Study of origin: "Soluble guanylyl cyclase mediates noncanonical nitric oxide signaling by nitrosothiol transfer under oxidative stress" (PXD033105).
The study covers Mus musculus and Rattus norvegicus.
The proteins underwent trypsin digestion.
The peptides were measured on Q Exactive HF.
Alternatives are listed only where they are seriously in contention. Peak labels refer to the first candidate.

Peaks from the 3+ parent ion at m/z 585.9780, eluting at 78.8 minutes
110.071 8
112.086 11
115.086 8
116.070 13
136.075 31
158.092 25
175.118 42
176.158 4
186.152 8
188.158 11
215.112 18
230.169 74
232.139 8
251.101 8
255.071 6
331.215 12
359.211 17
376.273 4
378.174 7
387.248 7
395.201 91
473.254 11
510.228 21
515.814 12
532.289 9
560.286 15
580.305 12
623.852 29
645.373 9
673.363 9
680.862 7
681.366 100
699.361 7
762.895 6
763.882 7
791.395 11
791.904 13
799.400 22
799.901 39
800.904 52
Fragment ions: y1 +R at 175.12; y2 +G at 232.14; y3 +Y at 395.20; y4 +D at 510.23; y10(2+) at 699.36; b1 +(tmt)-E at 359.21; b2 +N at 473.25; b3 +S at 560.29; b4 +L at 673.36; b5(2+) +K(tmt) at 515.81; b7(2+) +TD at 623.85; b8(2+) +D at 681.37; b9(2+) +Y at 762.90; y1-17 at 158.09; y2-17 at 215.11; y3-17 at 378.17; a1 at 331.22; a3 at 532.29; a4 at 645.37; parent-17(3+) at 580.31; R-17 immonium at 112.09; Y immonium at 136.08; whole tag at 230.17
Plausible peptides:
#1 (tmt)-ENSLK(tmt)TDDYGR (secure)
Share of listed intensity explained: 72%; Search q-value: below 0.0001; Observed mass: 1754.912 Da; Stretches of unproven order: T6-D7